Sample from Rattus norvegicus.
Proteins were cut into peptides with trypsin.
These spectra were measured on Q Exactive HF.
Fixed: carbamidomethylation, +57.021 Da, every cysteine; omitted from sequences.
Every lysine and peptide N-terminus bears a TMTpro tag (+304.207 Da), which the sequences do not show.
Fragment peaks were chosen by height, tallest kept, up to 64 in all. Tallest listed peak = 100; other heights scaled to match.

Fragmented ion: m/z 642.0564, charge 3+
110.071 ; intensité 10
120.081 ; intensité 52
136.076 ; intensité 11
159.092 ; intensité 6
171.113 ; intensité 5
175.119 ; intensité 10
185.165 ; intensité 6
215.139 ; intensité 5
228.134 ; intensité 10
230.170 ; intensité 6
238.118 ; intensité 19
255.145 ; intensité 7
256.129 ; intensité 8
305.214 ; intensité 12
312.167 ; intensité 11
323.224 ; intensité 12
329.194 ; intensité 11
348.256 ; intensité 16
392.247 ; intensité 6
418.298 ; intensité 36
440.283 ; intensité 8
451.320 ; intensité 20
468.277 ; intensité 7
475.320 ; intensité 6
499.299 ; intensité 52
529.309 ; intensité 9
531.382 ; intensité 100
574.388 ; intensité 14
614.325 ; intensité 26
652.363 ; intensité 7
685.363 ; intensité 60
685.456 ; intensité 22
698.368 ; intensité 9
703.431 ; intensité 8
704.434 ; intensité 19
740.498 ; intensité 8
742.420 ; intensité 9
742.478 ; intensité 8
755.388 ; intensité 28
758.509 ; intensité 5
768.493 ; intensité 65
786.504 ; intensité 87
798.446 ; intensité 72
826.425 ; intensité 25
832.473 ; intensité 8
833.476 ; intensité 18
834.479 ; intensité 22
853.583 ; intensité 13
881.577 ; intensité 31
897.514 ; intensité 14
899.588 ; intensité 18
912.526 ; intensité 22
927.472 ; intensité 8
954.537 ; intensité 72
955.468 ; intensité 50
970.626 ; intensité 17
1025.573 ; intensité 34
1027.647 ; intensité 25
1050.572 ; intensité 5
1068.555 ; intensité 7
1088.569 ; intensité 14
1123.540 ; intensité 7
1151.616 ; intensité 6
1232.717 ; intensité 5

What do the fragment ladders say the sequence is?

The precursor ion (m/z 642.0564, charge 3+) has a neutral mass of 1923.147 Da.

We read the y series from the C-terminus, starting from water plus a proton (19.018):
y1 175.119: +156.101 = R
y3 329.194: +154.075 = perhaps G + P (order unknown)
y5 499.299: +170.105 = perhaps A + V, or G + L/I (order unknown)
y6 614.325: +115.026 = D
y7 685.363: +71.038 = A
y8 798.446: +113.083 = L/I
y9 897.514: +99.068 = V
y10 954.537: +57.023 = G
y11 1025.573: +71.036 = A
Spacing between the final y ion and MH+: 898.58 = a gap, left open

b ladder from the N-terminus, baseline proton = 1.007:
b1 418.298: +417.291 = L/I with the terminal +304.21
b2 531.382: +113.084 = L/I
b4 685.456: +154.074 = perhaps G + P (order unknown)
b5 786.504: +101.048 = T
b6 899.588: +113.084 = L/I
b7 970.626: +71.038 = A
b8 1027.647: +57.021 = G

The steps fix LL[154.074]TLAGVLAD[170.105][154.075]R, where a mass stands for residues that they leave open. L = Leu or Ile.

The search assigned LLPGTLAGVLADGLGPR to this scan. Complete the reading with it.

Gap 154.074 -> PG (154.074)
Gap 170.105 -> GL (170.106)
Gap 154.075 -> GP (154.074)
Calculated mass 1923.148 Da; observed 1923.147 Da.

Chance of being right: 0.99
Annotated peaks:
ion	m/z
y1+	175.12
y3+	329.19
y5+	499.30
y6+	614.33
y7+	685.36
y8+	798.45
y9+	897.51
y10+	954.54
y11+	1025.57
b1+	418.30
b2+	531.38
b4+	685.46
b5+	786.50
b6+	899.59
b7+	970.63
b8+	1027.65
y2-NH3+	255.15
y3-NH3+	312.17
b5-H2O+	768.49
b6-H2O+	881.58
a5+	758.51
internal GL	171.11
internal TL	215.14
internal AGV	228.13
internal PGT-H2O	238.12
internal PGT	256.13
tag ion	305.21